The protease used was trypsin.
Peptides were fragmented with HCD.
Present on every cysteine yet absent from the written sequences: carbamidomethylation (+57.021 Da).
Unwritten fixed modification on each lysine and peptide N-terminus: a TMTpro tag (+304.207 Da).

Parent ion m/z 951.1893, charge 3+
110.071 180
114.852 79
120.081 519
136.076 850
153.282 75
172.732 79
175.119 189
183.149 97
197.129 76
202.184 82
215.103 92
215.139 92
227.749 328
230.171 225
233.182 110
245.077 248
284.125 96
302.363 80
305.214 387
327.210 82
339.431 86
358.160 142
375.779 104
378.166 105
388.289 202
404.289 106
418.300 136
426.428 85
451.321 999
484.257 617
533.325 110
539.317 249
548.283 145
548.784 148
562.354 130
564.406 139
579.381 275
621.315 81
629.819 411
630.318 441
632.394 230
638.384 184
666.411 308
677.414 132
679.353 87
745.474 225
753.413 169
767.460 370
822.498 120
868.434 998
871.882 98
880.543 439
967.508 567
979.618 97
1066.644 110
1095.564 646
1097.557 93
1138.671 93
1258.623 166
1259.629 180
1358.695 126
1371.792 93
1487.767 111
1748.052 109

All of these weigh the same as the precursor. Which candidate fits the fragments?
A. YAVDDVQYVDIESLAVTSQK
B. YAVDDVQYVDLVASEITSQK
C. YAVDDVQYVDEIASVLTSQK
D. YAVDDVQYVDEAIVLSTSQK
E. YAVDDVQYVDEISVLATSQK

Answer: C, YAVDDVQYVDEIASVLTSQK. The number of matched b and y ions is 11 for A, 12 for B, 14 for C, 12 for D and 11 for E.

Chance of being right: 90%
Ions assigned: 136.076 = Y immonium | 197.129 = int. LT-H2O | 215.103 = int. VD | 215.139 = int. LT | 245.077 = int. DE | 305.214 = whole tag | 358.160 = int. DEI | 378.166 = int. YVD | 451.321 = y1 | 539.317 = b2 | 562.354 = y2-NH3 | 579.381 = y2 | 638.384 = b3 | 666.411 = y3 | 753.413 = b4 | 767.460 = y4 | 868.434 = b5 | 880.543 = y5 | 967.508 = b6 | 979.618 = y6 | 1066.644 = y7 | 1095.564 = b7 | 1258.623 = b8 | 1259.629 = b8 isotope